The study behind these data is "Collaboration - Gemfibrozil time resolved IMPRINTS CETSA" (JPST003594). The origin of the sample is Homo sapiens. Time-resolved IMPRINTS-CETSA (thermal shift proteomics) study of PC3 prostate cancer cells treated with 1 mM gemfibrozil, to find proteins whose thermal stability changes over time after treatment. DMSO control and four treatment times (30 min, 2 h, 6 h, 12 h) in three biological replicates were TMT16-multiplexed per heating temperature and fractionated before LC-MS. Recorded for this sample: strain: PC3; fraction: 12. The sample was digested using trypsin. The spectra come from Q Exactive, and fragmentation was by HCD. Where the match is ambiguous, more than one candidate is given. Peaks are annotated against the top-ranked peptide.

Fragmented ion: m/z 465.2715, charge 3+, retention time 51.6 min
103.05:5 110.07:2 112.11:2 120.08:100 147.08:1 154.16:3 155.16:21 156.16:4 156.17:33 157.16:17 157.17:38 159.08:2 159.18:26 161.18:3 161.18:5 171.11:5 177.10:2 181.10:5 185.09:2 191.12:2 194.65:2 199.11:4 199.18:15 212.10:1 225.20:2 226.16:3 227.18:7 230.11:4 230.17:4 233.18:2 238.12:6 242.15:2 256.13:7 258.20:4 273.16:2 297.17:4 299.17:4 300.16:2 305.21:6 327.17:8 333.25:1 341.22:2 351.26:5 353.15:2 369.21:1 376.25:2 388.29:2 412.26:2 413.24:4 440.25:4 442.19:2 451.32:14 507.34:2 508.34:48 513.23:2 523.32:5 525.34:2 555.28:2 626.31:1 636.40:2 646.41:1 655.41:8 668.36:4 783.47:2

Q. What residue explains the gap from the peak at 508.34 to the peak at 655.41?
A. The gap comes to 147.07. The residue that fits is phenylalanine (F), residue mass 147.07.

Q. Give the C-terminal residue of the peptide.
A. Lysine (K).

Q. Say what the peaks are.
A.
y1: 451.32
y1 2+: 226.16
y2: 508.34
y3: 655.41
y5: 783.47
b2: 227.18
b4: 413.24
b7: 668.36
a2: 199.18
internal TG: 159.08
internal PT-CO: 171.11
internal PT-H2O: 181.10
internal PT: 199.11
internal TGA-H2O: 212.10
internal TGA: 230.11
internal PTG-H2O: 238.12
internal PTG: 256.13
internal LAD: 300.16
internal PTGA: 327.17
immonium F: 120.08
intact tag: 305.21

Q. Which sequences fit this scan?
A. LLADPTGAFGK[+304.2071] - very high, 99%

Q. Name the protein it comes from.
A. Peroxiredoxin-5, mitochondrial (PRDX5, P30044), residues 149 to 159.

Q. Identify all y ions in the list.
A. y1, y2, y3 and y5.